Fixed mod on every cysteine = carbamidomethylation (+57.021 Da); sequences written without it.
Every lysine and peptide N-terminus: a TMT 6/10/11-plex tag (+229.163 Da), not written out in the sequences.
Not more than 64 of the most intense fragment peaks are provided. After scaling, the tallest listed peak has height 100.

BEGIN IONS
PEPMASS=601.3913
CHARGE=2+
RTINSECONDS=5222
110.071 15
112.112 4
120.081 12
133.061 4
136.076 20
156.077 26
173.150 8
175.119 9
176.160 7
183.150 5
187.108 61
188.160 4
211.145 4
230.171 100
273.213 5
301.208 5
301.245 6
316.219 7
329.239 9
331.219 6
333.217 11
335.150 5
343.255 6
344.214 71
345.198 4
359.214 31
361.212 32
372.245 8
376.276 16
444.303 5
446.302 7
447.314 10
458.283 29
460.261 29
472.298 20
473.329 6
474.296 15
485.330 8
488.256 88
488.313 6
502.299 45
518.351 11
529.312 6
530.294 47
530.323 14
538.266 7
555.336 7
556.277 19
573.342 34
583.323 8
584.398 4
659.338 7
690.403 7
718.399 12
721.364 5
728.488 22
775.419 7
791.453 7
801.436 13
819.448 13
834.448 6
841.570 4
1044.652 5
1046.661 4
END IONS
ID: MLPIAAK
Confidence: highly likely
Molecular formula: C50[13C]8H102N10[15N]2O12S; Calculated monoisotopic mass: 1200.7670 Da; Mass error: +0.9 ppm; Source protein: Eukaryotic peptide chain release factor GTP-binding subunit (SUP35, P05453); Organism: Saccharomyces cerevisiae; Termini: one end was not made by the enzyme; Stretches of unproven order: none
Identified fragments:
230.17  cleaved tag
316.22  y4++
333.22  a1
361.21  b1
376.28  y1
446.30  a2
447.31  y2
474.30  b2
518.35  y3
728.49  y5
841.57  y6

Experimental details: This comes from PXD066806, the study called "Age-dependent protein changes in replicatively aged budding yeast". The biological material was derived from Saccharomyces cerevisiae. The digestion used trypsin. Acquisition instrument: Q Exactive.